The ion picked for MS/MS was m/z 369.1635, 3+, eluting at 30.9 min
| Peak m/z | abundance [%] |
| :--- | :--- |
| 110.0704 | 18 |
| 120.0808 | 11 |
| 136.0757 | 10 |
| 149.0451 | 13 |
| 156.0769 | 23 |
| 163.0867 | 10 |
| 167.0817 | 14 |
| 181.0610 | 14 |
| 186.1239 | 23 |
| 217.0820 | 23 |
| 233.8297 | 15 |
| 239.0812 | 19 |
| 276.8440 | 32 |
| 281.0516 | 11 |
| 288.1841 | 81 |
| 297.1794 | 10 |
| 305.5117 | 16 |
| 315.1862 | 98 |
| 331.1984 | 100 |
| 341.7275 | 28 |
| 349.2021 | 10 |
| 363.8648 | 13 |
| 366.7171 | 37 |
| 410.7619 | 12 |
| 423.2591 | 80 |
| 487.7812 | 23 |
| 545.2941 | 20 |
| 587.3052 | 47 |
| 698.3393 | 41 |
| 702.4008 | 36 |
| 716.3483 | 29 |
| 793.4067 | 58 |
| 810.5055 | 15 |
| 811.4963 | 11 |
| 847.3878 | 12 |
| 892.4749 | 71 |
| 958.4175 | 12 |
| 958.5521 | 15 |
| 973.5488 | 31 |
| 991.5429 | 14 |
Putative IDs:
- EEMEFRQH, 99%
PTMs: none | Elemental formula: C46H68N14O16S | Theoretical neutral mass: 1104.4658 Da | Matched intensity: 17% | Observed mass: 1104.469 Da | Order taken from the database: F5-Q7
Fragment ions:
110.07 → imm. H
120.08 → imm. F
156.08 → y1
587.31 → y4
698.34 → y5-H2O
716.35 → y5
847.39 → y6
958.42 → y7-H2O

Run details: The sample material stems from Homo sapiens. Conditions of this sample: material: primary tumor tissue (large intestine); clinical group: colorectal adenocarcinoma; extract: HLA class I peptides (W6/32 immunoprecipitation). Peptides analyzed as is, no protease digest. Instrument: Orbitrap Ascend.